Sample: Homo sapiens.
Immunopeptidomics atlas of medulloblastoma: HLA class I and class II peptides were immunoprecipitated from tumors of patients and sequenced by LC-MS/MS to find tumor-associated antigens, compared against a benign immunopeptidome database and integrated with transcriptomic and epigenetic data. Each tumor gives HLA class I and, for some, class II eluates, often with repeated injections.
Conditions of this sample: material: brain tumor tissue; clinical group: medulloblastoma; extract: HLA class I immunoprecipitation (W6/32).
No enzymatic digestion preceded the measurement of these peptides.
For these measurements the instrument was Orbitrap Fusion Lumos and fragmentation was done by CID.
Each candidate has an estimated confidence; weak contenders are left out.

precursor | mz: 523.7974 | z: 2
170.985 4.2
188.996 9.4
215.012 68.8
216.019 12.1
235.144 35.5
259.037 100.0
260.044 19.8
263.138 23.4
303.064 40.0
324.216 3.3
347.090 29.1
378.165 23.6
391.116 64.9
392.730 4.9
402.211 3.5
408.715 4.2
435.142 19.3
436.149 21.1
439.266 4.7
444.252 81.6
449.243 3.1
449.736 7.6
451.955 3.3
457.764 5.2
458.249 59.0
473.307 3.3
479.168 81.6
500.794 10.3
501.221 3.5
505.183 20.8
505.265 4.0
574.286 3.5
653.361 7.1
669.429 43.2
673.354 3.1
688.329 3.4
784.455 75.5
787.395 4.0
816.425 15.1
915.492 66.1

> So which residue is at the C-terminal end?
That is leucine or isoleucine (L/I).

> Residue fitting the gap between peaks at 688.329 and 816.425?
With a residue mass of 128.095, lysine (K) matches the gap of 128.096.

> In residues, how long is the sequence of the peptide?
Residue count: 9.

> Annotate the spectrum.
[(235.144, "a2"), (263.138, "b2"), (378.165, "b3"), (392.730, "y7++"), (408.715, "b7++"), (439.266, "int PVNK"), (449.243, "b8-H2O++"), (449.736, "b8-NH3++"), (458.249, "b8++"), (473.307, "y4"), (574.286, "b5"), (669.429, "y6"), (688.329, "b6"), (784.455, "y7"), (816.425, "b7"), (915.492, "b8")]

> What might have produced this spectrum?
YVDPVNKVL (confidence 99%)

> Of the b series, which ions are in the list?
b2, b3, b5, b6, b7 and b8.

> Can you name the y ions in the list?
y4, y6 and y7.

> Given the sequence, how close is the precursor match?
Against the calculated m/z of 523.7977, the error is -0.5 ppm.